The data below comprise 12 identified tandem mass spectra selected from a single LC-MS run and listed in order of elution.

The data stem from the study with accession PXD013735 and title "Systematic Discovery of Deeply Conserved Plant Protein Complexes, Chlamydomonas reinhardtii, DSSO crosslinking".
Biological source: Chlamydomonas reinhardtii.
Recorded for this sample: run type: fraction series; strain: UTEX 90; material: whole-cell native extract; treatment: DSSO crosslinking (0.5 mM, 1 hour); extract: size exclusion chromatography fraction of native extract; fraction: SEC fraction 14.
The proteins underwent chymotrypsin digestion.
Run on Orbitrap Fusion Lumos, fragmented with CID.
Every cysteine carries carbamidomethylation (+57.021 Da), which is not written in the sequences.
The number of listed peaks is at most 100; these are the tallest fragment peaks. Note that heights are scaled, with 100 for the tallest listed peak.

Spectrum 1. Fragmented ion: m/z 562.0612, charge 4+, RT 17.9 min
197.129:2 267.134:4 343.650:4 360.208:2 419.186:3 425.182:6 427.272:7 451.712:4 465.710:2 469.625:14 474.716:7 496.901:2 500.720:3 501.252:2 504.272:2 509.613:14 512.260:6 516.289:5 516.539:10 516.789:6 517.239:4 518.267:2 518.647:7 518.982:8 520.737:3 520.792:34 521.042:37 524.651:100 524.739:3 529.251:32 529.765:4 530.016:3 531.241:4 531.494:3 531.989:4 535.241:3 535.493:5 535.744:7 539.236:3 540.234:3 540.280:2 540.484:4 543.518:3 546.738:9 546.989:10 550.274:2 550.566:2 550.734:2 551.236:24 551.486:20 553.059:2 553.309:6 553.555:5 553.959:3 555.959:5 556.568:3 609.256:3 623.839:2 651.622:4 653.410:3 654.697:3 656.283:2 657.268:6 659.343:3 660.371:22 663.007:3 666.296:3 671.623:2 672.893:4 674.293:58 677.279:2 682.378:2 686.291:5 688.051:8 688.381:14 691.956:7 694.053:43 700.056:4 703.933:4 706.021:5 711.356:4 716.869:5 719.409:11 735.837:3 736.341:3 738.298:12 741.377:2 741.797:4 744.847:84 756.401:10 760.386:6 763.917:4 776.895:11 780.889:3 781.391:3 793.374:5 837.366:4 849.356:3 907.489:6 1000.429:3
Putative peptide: CGNKVDVKNRQVKPKQVTF
Reliability: 90%
Theoretical neutral mass: 2244.2161 Da
Intensity explained: 31%
Taxon: Chlamydomonas reinhardtii
Peak identities: [(267.13, "y2"), (360.21, "y6++"), (509.61, "b13+++"), (524.65, "y13+++"), (656.28, "b6-H2O"), (657.27, "b6-NH3"), (660.37, "b17+++"), (672.89, "y11++"), (674.29, "b6"), (694.05, "b18+++"), (719.41, "y6"), (763.92, "b13++")]

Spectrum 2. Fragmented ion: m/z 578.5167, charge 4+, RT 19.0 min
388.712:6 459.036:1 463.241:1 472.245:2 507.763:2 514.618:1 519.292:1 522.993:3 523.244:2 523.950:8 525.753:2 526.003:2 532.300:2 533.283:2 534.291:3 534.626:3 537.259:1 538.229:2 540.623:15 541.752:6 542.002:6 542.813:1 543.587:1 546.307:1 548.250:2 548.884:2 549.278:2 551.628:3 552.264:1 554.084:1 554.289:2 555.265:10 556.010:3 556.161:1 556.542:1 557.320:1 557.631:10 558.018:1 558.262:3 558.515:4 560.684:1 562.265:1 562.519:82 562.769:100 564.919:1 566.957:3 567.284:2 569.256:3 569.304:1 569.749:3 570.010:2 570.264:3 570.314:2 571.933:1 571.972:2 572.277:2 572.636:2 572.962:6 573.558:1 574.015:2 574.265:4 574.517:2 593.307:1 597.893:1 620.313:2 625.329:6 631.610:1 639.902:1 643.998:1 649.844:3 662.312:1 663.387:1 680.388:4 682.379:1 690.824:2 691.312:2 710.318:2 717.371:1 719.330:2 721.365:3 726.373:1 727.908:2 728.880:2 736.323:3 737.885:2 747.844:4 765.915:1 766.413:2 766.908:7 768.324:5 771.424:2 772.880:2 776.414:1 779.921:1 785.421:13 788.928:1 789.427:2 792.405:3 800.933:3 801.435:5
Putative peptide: GGRREGGM[Oxidation]GGGGGGFGGDRSGPRGF
Reliability: 90%
Theoretical neutral mass: 2310.0421 Da
Intensity explained: 48%
Taxon: Chlamydomonas reinhardtii
Peak identities: [(388.71, "y7++"), (533.28, "y5"), (562.52, "prec-CH4SO++++"), (562.77, "prec-CH4SO++++ iso1"), (574.02, "prec-H2O++++"), (574.27, "prec-NH3++++"), (574.52, "prec-NH3++++ iso1"), (620.31, "y6"), (662.31, "y14++"), (690.82, "y15++"), (719.33, "y16++"), (747.84, "y17++"), (768.32, "b18++"), (776.41, "y7")]

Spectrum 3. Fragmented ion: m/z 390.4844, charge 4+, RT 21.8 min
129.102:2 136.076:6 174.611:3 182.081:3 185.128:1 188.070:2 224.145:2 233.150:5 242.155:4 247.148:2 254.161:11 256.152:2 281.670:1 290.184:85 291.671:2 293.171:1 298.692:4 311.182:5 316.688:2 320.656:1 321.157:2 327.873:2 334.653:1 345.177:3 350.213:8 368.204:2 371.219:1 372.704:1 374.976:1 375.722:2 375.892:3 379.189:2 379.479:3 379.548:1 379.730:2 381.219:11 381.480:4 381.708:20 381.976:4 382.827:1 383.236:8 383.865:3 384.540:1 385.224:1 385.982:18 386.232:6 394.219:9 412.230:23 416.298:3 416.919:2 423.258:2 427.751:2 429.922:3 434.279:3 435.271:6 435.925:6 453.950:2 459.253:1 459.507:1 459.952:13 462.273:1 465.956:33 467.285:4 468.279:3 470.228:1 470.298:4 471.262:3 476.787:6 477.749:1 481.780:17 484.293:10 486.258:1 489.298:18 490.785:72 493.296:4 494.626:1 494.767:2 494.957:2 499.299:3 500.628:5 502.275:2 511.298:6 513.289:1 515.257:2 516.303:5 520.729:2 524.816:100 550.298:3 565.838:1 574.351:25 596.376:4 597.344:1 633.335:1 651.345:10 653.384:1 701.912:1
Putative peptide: RPGTVALREIRKY
Reliability: 99%
Theoretical neutral mass: 1557.9103 Da
Intensity explained: 67%
Peak identities: [(136.08, "imm(Y)"), (182.08, "y1"), (185.13, "internal AL"), (247.15, "b5-H2O++"), (254.16, "b2"), (256.15, "b5++"), (281.67, "y4-NH3++"), (290.18, "y4++"), (291.67, "b6++"), (293.17, "b3-H2O"), (311.18, "b3"), (350.21, "y8+++"), (383.24, "y9+++"), (385.98, "prec-H2O++++"), (386.23, "prec-NH3++++"), (394.22, "b4-H2O"), (412.23, "b4"), (416.92, "y10+++"), (435.93, "y11+++"), (459.95, "b12+++"), (468.28, "y12+++"), (481.78, "b9-H2O++"), (489.30, "y7++"), (490.79, "b9++"), (511.30, "b5"), (516.30, "y8-NH3++"), (524.82, "y8++"), (565.84, "y9-NH3++"), (574.35, "y9++"), (653.38, "y11++"), (701.91, "y12++")]

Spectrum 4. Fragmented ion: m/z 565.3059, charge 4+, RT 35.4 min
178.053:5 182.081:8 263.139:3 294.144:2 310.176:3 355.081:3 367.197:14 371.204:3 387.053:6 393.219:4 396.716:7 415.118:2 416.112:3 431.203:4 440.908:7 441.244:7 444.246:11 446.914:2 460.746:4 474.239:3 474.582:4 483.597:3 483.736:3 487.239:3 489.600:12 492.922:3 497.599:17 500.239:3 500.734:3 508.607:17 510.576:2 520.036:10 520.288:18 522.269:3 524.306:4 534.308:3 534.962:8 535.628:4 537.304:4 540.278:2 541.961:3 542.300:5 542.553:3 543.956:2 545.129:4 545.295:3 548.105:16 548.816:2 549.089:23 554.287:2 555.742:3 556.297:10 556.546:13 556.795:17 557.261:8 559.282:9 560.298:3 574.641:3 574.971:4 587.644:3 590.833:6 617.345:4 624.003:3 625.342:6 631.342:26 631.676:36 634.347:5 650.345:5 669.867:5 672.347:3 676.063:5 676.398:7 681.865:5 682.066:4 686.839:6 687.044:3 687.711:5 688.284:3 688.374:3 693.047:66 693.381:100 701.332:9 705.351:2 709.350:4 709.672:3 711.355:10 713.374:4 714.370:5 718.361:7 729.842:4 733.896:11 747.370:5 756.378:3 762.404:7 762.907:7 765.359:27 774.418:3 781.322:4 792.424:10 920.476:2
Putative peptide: VRDQRLGANVASAQGPTGLGKY
Reliability: 99%
Theoretical neutral mass: 2257.1927 Da
Intensity explained: 49%
Taxon: Chlamydomonas reinhardtii
Peak identities: [(182.08, "y1"), (310.18, "y2"), (367.20, "y3"), (371.20, "b3"), (396.72, "y8++"), (446.91, "b13+++"), (460.75, "y9++"), (489.60, "b14+++"), (508.61, "b15+++"), (537.30, "y5"), (556.30, "internal RDQR"), (574.64, "b17+++"), (574.97, "b17+++ iso1"), (590.83, "b11++"), (625.34, "b12-H2O++"), (631.34, "b19+++"), (631.68, "b19+++ iso1"), (634.35, "b12++"), (650.35, "b20+++"), (669.87, "b13++"), (693.05, "b21+++"), (693.38, "b21+++ iso1"), (733.90, "b14++"), (762.40, "b15++"), (762.91, "b15++ iso1"), (774.42, "y8-H2O"), (792.42, "y8"), (920.48, "y9")]

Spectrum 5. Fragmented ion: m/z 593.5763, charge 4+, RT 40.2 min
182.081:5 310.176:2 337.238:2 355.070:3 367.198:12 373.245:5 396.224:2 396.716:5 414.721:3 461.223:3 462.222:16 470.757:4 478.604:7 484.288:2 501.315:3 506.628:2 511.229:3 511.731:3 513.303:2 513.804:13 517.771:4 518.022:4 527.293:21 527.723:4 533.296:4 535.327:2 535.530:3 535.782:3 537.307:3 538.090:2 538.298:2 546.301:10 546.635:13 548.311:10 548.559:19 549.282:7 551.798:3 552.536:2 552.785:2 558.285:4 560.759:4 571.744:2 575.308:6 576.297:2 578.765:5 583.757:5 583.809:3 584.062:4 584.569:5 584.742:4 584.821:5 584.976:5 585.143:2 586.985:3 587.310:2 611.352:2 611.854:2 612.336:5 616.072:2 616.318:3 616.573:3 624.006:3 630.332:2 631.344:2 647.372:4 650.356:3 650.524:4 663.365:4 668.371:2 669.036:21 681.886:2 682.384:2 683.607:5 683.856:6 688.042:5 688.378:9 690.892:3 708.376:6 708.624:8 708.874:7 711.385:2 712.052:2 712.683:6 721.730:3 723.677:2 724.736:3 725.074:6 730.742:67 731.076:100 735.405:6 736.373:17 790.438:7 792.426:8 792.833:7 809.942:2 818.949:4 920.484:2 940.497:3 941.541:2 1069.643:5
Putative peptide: LVRDQRLGANVASAQGPTGLGKY
Reliability: 99%
Theoretical neutral mass: 2370.2768 Da
Intensity explained: 50%
Taxon: Chlamydomonas reinhardtii
Peak identities: [(182.08, "y1"), (310.18, "y2"), (367.20, "y3"), (396.72, "y8++"), (484.29, "b4"), (527.29, "b15+++"), (537.31, "y5"), (546.30, "b16+++"), (546.64, "b16+++ iso1"), (611.85, "b11++"), (616.32, "y13-NH3++"), (631.34, "b19+++"), (647.37, "b12++"), (669.04, "b20+++"), (681.89, "b13-H2O++"), (682.38, "b13-H2O++ iso1"), (688.04, "b21+++"), (688.38, "b21+++ iso1"), (690.89, "b13++"), (730.74, "b22+++"), (731.08, "b22+++ iso1"), (735.41, "y7"), (790.44, "b15++"), (792.43, "y8"), (809.94, "b16-H2O++"), (818.95, "b16++"), (920.48, "y9")]

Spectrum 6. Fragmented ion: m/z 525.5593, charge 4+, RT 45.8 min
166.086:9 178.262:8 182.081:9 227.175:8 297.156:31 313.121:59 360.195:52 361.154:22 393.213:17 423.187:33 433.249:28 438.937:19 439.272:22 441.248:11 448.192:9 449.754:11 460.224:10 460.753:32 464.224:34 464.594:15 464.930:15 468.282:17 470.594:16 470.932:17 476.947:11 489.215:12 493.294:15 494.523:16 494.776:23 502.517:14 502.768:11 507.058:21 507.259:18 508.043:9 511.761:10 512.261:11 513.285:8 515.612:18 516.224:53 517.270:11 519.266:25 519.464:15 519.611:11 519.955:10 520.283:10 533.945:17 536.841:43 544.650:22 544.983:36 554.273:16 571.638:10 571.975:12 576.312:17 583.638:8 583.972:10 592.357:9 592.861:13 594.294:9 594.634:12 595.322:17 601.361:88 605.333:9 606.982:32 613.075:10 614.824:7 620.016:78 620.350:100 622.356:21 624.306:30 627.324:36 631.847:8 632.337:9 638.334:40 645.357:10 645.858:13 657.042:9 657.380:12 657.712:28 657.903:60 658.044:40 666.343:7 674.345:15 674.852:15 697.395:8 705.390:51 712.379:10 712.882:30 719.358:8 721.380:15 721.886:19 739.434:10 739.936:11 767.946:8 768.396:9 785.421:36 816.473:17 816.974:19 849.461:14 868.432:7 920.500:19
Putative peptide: KLPEPGYLEGVKTKDKAIL
Reliability: 90%
Theoretical neutral mass: 2098.2038 Da
Intensity explained: 37%
Taxon: Chlamydomonas reinhardtii
Peak identities: [(227.18, "y2-H2O"), (393.21, "b7++"), (438.94, "y12+++"), (439.27, "y12+++ iso1"), (449.75, "b8++"), (468.28, "b4"), (493.29, "y13+++"), (536.84, "y10++"), (544.65, "y15+++"), (544.98, "y15+++ iso1"), (592.36, "y11-H2O++"), (601.36, "y11++"), (605.33, "b6-NH3"), (620.02, "y17+++"), (620.35, "y17+++ iso1"), (622.36, "b6"), (657.71, "y18+++"), (657.90, "y12++"), (658.04, "y18+++ iso1"), (739.43, "y13++"), (739.94, "y13++ iso1"), (767.95, "y14++"), (768.40, "b7-NH3"), (785.42, "b7"), (816.47, "y15++"), (816.97, "y15++ iso1")]

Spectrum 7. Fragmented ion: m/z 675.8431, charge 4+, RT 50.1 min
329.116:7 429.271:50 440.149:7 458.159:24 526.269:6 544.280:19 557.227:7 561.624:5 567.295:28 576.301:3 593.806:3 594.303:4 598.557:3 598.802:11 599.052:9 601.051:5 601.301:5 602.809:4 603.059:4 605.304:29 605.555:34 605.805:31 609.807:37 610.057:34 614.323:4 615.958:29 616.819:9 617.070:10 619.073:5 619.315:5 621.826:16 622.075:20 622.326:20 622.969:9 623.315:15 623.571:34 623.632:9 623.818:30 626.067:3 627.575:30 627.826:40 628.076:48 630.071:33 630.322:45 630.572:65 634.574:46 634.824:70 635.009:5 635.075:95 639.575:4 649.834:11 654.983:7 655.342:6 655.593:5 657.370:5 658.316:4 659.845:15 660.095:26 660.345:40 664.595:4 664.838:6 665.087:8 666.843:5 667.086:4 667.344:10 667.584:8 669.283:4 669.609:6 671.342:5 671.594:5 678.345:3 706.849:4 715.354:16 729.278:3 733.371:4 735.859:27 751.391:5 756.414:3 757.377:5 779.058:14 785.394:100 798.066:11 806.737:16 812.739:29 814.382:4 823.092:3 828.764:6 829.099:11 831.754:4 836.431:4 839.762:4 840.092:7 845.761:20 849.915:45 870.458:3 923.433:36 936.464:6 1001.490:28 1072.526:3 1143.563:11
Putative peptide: TDTERLIGDAAKNQVAM[Oxidation]NPRHTVF
Reliability: 90%
Theoretical neutral mass: 2699.3449 Da
Intensity explained: 23%
Peak identities: [(567.30, "y15+++"), (594.30, "y10++"), (621.83, "y22++++"), (622.08, "y22++++ iso1"), (622.33, "y22++++ iso2"), (627.83, "b12-NH3++"), (659.85, "prec-CH4SO++++"), (660.10, "prec-CH4SO++++ iso1"), (660.35, "prec-CH4SO++++ iso2"), (671.34, "prec-H2O++++"), (671.59, "prec-H2O++++ iso1"), (715.35, "y12++"), (733.37, "b20+++"), (756.41, "y6"), (757.38, "b14++"), (779.06, "b21+++"), (812.74, "b22+++"), (828.76, "y22+++"), (829.10, "y22+++ iso1"), (845.76, "b23+++"), (870.46, "y7"), (936.46, "y17++"), (1001.49, "b9"), (1072.53, "b10"), (1143.56, "b11")]

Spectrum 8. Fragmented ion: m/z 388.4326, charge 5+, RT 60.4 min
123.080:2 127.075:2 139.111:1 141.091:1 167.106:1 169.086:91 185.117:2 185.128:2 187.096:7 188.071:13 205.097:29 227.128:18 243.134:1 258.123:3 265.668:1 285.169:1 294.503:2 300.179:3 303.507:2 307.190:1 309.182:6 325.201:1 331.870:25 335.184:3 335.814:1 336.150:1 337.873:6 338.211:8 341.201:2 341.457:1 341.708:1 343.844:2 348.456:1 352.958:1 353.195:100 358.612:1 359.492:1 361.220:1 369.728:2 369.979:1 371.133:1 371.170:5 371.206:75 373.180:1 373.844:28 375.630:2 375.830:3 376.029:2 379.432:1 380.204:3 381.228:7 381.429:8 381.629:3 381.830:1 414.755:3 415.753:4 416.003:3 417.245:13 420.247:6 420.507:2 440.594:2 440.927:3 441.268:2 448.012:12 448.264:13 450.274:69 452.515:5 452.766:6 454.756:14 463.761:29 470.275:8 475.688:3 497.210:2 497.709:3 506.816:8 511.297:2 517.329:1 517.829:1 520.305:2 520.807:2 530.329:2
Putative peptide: ADRLRIGGSLARAAIREL
Reliability: 90%
Theoretical neutral mass: 1937.1283 Da
Intensity explained: 24%
Taxon: Chlamydomonas reinhardtii
Peak identities: [(243.13, "y2-H2O"), (265.67, "y4++"), (338.21, "y9+++"), (414.76, "y7++"), (417.25, "y3"), (420.25, "b8++"), (441.27, "y8-H2O++"), (450.27, "y8++"), (454.76, "b9-H2O++"), (463.76, "b9++"), (470.28, "b14+++"), (506.82, "y9++"), (511.30, "b10-H2O++"), (520.31, "b10++"), (520.81, "b10++ iso1"), (530.33, "y4")]

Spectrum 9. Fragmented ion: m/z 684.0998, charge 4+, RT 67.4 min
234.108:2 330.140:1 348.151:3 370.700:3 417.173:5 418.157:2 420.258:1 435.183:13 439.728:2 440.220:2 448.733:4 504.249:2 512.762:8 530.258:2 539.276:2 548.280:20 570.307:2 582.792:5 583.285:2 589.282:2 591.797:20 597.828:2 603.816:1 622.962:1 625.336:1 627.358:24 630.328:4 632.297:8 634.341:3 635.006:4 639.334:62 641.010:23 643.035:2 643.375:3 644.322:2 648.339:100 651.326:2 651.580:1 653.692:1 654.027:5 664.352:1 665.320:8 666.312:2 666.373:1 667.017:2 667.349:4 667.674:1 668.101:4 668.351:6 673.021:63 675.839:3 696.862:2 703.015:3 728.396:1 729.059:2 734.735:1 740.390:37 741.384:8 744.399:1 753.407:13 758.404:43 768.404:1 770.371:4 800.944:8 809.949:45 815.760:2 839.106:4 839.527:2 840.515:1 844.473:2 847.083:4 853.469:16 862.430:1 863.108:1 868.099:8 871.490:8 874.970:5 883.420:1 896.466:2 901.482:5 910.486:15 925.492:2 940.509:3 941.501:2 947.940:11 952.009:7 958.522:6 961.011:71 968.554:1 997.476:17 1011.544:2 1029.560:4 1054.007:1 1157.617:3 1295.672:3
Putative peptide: M[Oxidation]AAQDQPHERLVFPEEVLPRGNAL
Reliability: 90%
Theoretical neutral mass: 2732.3704 Da
Intensity explained: 13%
Taxon: Chlamydomonas reinhardtii
Peak identities: [(420.26, "y8++"), (589.28, "b15+++"), (597.83, "y11++"), (627.36, "y6"), (632.30, "b16+++"), (665.32, "b17+++"), (668.10, "prec-CH4SO++++"), (668.35, "prec-CH4SO++++ iso1"), (703.02, "b18+++"), (770.37, "b13++"), (839.11, "y22+++"), (868.10, "b23+++"), (883.42, "b15++"), (947.94, "b16++"), (968.55, "y9"), (997.48, "b17++")]

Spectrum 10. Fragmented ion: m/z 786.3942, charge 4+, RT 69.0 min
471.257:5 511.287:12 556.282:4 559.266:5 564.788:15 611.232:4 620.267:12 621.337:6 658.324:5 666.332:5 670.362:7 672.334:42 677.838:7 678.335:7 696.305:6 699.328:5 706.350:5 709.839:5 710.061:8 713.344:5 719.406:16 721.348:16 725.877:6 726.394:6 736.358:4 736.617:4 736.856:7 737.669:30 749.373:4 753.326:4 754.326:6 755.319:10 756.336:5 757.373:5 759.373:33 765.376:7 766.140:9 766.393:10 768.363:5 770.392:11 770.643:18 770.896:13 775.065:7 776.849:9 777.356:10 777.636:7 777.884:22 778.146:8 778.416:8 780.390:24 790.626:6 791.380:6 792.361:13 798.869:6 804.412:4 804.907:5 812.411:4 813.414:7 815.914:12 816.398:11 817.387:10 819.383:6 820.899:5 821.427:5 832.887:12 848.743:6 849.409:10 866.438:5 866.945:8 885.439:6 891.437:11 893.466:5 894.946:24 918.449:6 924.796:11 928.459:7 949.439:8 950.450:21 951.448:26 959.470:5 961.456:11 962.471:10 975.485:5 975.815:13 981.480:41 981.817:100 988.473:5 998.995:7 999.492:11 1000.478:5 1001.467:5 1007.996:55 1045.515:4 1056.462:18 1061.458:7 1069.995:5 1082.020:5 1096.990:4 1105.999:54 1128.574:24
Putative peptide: SIGNVKPLGDM[Oxidation]PEGTIVCNVEEKAGDRGAL
Reliability: 90%
Theoretical neutral mass: 3141.5434 Da
Intensity explained: 45%
Taxon: Chlamydomonas reinhardtii
Peak identities: [(471.26, "b5"), (556.28, "b11-NH3++"), (564.79, "b11++"), (672.33, "y19+++"), (677.84, "b13++"), (678.34, "b13++ iso1"), (706.35, "b14++"), (709.84, "y13++"), (721.35, "y20+++"), (759.37, "y14++"), (770.39, "prec-CH4SO++++"), (770.64, "prec-CH4SO++++ iso1"), (770.90, "prec-CH4SO++++ iso2"), (804.41, "b16-H2O++"), (804.91, "b16-NH3++"), (813.41, "b16++"), (815.91, "y15++"), (848.74, "y24+++"), (866.44, "y16++"), (866.95, "y16++ iso1"), (891.44, "y25+++"), (894.95, "y17++"), (959.47, "y18++"), (962.47, "y27+++"), (981.48, "y28+++"), (981.82, "y28+++ iso1"), (999.00, "y19-H2O++"), (999.49, "y19-NH3++"), (1008.00, "y19++"), (1128.57, "b11")]

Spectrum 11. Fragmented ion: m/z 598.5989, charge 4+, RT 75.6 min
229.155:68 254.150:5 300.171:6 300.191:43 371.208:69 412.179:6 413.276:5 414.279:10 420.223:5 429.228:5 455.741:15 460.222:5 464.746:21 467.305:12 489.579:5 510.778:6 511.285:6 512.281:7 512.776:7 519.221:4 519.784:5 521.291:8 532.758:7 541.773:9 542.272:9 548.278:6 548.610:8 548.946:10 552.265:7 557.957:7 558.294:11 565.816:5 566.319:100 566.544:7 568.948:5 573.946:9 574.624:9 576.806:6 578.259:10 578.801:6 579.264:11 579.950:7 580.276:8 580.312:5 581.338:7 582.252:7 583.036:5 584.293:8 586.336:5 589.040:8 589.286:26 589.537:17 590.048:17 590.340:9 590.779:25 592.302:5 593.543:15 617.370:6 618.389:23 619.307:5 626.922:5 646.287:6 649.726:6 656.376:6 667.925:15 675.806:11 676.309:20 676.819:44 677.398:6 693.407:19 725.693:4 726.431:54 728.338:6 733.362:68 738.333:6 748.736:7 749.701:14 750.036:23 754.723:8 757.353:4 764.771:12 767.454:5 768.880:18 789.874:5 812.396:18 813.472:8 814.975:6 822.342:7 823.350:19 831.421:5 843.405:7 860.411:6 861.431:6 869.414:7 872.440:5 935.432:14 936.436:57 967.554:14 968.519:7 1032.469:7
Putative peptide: VDVMKEQNIVPGIKVDKGLVPL
Reliability: 90%
Theoretical neutral mass: 2390.3607 Da
Intensity explained: 16%
Taxon: Chlamydomonas reinhardtii
Peak identities: [(229.16, "y2"), (578.80, "b10++"), (618.39, "y12++"), (649.73, "y18+++"), (667.93, "y13++"), (693.41, "y19+++"), (726.43, "y20+++"), (764.77, "y21+++"), (812.40, "b7-H2O")]

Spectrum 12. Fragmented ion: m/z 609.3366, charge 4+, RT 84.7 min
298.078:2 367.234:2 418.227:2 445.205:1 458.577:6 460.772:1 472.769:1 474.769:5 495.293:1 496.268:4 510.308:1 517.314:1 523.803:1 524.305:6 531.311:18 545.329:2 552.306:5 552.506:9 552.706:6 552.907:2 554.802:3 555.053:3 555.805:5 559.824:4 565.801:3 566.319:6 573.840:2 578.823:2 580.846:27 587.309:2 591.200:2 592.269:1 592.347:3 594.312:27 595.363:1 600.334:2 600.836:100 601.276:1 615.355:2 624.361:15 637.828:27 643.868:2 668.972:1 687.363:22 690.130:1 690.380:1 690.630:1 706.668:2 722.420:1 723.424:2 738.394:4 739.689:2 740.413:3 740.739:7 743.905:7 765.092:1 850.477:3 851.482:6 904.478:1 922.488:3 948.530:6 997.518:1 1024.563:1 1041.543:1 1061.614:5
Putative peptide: AAFHPTLPLIVSGADDRQVKLW
Reliability: 90%
Theoretical neutral mass: 2433.3169 Da
Intensity explained: 47%
Taxon: Chlamydomonas reinhardtii
Peak identities: [(418.23, "b8++"), (458.58, "y12+++"), (472.77, "y7++"), (474.77, "b9++"), (496.27, "y13+++"), (531.31, "b10++"), (565.80, "y9++"), (566.32, "y15+++"), (580.85, "b11++"), (594.31, "y10++"), (615.36, "b12-H2O++"), (624.36, "b12++"), (637.83, "y11++"), (643.87, "b13-H2O++"), (687.36, "y12++"), (738.39, "b7"), (743.91, "y13++"), (948.53, "b9"), (1041.54, "y8-H2O"), (1061.61, "b10")]